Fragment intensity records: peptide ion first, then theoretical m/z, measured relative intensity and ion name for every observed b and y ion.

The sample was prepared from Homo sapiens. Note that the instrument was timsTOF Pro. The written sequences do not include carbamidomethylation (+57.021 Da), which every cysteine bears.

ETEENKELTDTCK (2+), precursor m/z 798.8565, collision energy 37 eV
307.143 | 1000 y2
408.191 | 462 y3
523.218 | 850 y4
624.266 | 800 y5
737.350 | 337 y6
866.392 | 800 y7
994.487 | 562 y8
1074.495 | 288 b9
1189.522 | 612 b10

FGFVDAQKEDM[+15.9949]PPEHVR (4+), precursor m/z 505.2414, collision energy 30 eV
205.097 | 451 b2
274.187 | 215 y2
352.166 | 269 b3
367.701 | 305 y6²⁺
411.246 | 258 y3
447.229 | 178 b8²⁺
540.289 | 222 y4
566.261 | 251 b5
569.264 | 247 b10²⁺
627.301 | 233 y10²⁺
637.298 | 80 b6
637.342 | 1000 y5
691.330 | 236 y11²⁺
726.849 | 40 y12²⁺
734.394 | 807 y6
765.357 | 36 b7
784.362 | 116 y13²⁺
833.896 | 204 y14²⁺
881.430 | 334 y7
996.457 | 102 y8
1125.499 | 98 y9
1253.594 | 91 y10

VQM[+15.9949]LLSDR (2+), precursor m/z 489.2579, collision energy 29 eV
228.134 | 240 b2
290.146 | 245 y2
375.170 | 249 b3
377.178 | 814 y3
488.254 | 198 b4
490.262 | 962 y4
601.338 | 105 b5
603.346 | 1000 y5
688.370 | 152 b6
750.381 | 388 y6
878.440 | 46 y7

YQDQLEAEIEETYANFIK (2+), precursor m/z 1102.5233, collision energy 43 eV
260.197 | 711 y2
292.129 | 1000 b2
407.156 | 215 b3
521.308 | 364 y4
535.215 | 83 b4
592.345 | 554 y5
648.299 | 562 b5
755.409 | 636 y6
777.341 | 595 b6
848.378 | 1000 b7
856.456 | 421 y7
977.421 | 529 b8
985.499 | 190 y8
1090.505 | 182 b9
1114.542 | 397 y9
1219.548 | 397 b10
1427.705 | 413 y12
1556.748 | 256 y13

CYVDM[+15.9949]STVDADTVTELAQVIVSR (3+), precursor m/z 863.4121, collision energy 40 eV
262.151 | 416 y2
324.101 | 554 b2
361.219 | 536 y3
423.170 | 958 b3
474.303 | 1000 y4
538.197 | 319 b4
558.325 | 271 y10²⁺
573.372 | 850 y5
607.859 | 367 y11²⁺
685.232 | 66 b5
701.430 | 440 y6
772.264 | 175 b6
772.468 | 771 y7
808.928 | 211 y15²⁺
858.462 | 385 y16²⁺
873.312 | 319 b7
885.552 | 819 y8
972.380 | 458 b8
1014.594 | 392 y9
1087.407 | 145 b9
1115.642 | 361 y10
1158.444 | 163 b10
1214.710 | 157 y11
1273.471 | 247 b11
1315.758 | 139 y12
1374.519 | 139 b12
1430.785 | 217 y13

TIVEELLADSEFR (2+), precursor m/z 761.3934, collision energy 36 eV
215.139 | 483 b2
314.207 | 483 b3
443.250 | 212 b4
451.230 | 85 y3
538.262 | 271 y4
572.293 | 322 b5
653.289 | 958 y5
724.326 | 1000 y6
798.461 | 449 b7
837.410 | 687 y7
950.494 | 229 y8
1079.537 | 195 y9
1208.579 | 407 y10
1307.648 | 297 y11

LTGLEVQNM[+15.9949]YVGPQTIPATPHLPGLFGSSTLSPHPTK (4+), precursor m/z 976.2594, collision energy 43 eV
272.160 | 355 b3
290.166 | 50 y5²⁺
345.213 | 380 y3
385.245 | 330 b4
482.272 | 260 y4
484.264 | 155 y9²⁺
514.287 | 140 b5
579.325 | 305 y5
613.356 | 350 b6
629.825 | 260 y12²⁺
666.357 | 210 y6
741.414 | 365 b7
763.404 | 275 y15²⁺
779.441 | 190 y7
855.457 | 50 b8
880.489 | 375 y8
888.476 | 410 y17²⁺
937.002 | 425 y18²⁺
967.521 | 240 y9
987.526 | 245 y19²⁺
1002.492 | 60 b9
1023.044 | 300 y20²⁺
1054.553 | 555 y10
1071.571 | 1000 y21²⁺
1111.574 | 255 y11
1128.113 | 475 y22²⁺
1165.556 | 105 b10
1178.637 | 265 y23²⁺
1189.115 | 225 b22²⁺
1237.641 | 325 b23²⁺
1264.624 | 180 b11
1291.192 | 255 y25²⁺
1319.703 | 325 y26²⁺
1321.646 | 50 b12
1322.694 | 385 b25²⁺
1525.801 | 250 y15